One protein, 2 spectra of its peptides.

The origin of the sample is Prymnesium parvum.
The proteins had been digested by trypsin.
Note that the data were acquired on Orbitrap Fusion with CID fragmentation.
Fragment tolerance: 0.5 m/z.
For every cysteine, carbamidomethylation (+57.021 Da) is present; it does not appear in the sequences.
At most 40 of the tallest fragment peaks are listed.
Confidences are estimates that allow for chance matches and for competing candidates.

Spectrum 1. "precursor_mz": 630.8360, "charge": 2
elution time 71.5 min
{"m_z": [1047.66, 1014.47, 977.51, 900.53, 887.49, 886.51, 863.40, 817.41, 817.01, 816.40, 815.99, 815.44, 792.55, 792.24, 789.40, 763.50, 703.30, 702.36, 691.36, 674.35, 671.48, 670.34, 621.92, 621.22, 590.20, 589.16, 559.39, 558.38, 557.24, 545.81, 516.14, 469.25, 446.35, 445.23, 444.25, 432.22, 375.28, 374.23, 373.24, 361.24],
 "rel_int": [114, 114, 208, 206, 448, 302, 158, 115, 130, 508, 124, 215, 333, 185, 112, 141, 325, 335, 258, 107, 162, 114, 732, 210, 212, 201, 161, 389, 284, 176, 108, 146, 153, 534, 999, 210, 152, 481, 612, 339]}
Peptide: GLLNATCVASVR
Certainty: 99%
Labelled peaks: y3 = 361.24, y4 = 432.22, b5 = 469.25, y10(2+) = 545.81, precursor-H2O(2+) = 621.92, y6-NH3 = 674.35, y6 = 691.36, y7 = 792.55, y8 = 863.40, b9 = 900.53, y9 = 977.51

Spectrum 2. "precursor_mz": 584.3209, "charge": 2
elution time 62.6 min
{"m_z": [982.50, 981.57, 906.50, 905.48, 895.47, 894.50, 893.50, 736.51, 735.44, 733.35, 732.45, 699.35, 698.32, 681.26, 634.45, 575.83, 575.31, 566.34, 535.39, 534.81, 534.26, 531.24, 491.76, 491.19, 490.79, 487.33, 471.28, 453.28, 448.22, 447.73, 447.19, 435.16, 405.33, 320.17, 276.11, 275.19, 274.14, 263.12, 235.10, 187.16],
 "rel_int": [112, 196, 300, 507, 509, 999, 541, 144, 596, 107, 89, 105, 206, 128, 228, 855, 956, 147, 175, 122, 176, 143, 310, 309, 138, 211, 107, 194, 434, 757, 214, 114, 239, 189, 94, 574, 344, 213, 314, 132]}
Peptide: VYGITFPDKK
Certainty: 99%
Labelled peaks: a2 = 235.10, b2 = 263.12, y2 = 275.19, b3 = 320.17, a4 = 405.33, y8(2+) = 453.28, y4 = 487.33, b5 = 534.26, y9(2+) = 534.81, precursor-H2O(2+) = 575.31, y5 = 634.45, b6 = 681.26, y6 = 735.44, y6 M+1 = 736.51, b8 = 893.50, y8 = 905.48, y8 M+1 = 906.50

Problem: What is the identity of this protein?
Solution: Probable threonine--tRNA ligase, cytoplasmic (AB1Y20_004623, A0AB34IZL9).

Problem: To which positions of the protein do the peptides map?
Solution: GLLNATCVASVR (121-132), VYGITFPDKK (335-344).

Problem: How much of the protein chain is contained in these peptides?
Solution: Coverage: 22 of 762 residues, 3%.